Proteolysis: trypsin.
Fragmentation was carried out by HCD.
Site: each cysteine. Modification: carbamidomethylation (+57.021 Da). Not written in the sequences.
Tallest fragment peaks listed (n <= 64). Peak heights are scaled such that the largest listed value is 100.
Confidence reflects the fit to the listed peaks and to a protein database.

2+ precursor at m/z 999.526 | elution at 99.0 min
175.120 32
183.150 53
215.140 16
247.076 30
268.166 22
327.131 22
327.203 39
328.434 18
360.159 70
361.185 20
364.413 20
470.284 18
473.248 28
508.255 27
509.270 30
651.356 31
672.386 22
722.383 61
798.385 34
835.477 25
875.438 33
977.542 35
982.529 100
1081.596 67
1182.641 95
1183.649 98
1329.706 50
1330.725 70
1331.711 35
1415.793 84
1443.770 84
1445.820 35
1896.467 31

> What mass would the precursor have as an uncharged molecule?
1997.037 Da. Working: subtract the proton mass 1.00728 from the m/z, then multiply by 2.

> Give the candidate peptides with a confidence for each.
EASGPINFTVFLTLFGER - 0.99

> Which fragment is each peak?
  982.529 y8
  1183.649 y10 M+1
  1182.641 y10
  1443.770 y12
  1081.596 y9
  722.383 y6
  1329.706 y11
  798.385 b8-H2O
  175.120 y1
  508.255 y4
  835.477 y7
  327.131 b4-H2O
  268.166 internal-GPI
  361.185 y3
  215.140 internal-LT